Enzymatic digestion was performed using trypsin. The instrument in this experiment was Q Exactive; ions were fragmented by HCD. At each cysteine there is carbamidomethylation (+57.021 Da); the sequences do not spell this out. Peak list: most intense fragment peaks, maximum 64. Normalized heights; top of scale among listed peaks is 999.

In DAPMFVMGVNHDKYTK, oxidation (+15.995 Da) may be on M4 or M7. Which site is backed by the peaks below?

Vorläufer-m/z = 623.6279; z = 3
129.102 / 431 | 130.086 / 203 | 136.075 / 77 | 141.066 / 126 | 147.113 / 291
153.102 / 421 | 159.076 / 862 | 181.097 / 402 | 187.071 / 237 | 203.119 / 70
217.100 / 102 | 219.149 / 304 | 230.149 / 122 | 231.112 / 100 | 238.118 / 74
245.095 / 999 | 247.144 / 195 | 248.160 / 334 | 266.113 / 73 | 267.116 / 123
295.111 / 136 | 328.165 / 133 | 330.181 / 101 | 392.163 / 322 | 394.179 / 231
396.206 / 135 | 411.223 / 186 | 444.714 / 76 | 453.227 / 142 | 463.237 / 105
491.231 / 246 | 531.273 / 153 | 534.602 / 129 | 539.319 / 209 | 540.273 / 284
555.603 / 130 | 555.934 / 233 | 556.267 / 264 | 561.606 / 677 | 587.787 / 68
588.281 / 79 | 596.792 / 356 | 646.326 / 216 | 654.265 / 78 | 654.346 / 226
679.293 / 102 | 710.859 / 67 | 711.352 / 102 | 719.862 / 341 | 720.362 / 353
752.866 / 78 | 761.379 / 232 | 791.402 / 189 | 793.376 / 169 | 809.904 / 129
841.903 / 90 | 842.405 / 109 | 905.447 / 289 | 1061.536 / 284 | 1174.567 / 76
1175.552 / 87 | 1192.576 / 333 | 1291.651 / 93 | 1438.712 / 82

The modification must be on M4, not on M7, to fit y10++ at 596.792, y12++ at 719.862 and y10 at 1192.576. The position is M4, as in DAPM(ox)FVMGVNHDKYTK.

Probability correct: 99%
Explained peaks: {"y1-H2O": 129.102, "y1-NH3": 130.086, "imm Y": 136.075, "y1": 147.113, "a2": 159.076, "b2": 187.071, "int. PM(ox)-CO": 217.100, "int. FV-CO": 219.149, "y2-H2O": 230.149, "int. PM(ox)": 245.095, "int. FV": 247.144, "y2": 248.160, "b3-H2O": 266.113, "int. M(ox)F-CO": 267.116, "int. M(ox)F": 295.111, "int. PM(ox)F": 392.163, "int. M(ox)FV": 394.179, "y6++": 396.206, "y3": 411.223, "y7-NH3++": 444.714, "y7++": 453.227, "int. PM(ox)FV": 491.231, "y9++": 531.273, "y4": 539.319, "y14+++": 561.606, "y10-H2O++": 587.787, "y10-NH3++": 588.281, "y10++": 596.792, "y11++": 646.326, "y5": 654.346, "int. PM(ox)FVMG": 679.293, "y12-H2O++": 710.859, "y12-NH3++": 711.352, "y12++": 719.862, "y12++ M+1": 720.362, "y13-CH4SO++": 761.379, "y6": 791.402, "y13++": 793.376, "y14-CH4SO++": 809.904, "y14++": 841.903, "y14++ M+1": 842.405, "y7": 905.447, "y9": 1061.536, "y10-H2O": 1174.567, "y10-NH3": 1175.552, "y10": 1192.576, "y11": 1291.651, "y12": 1438.712}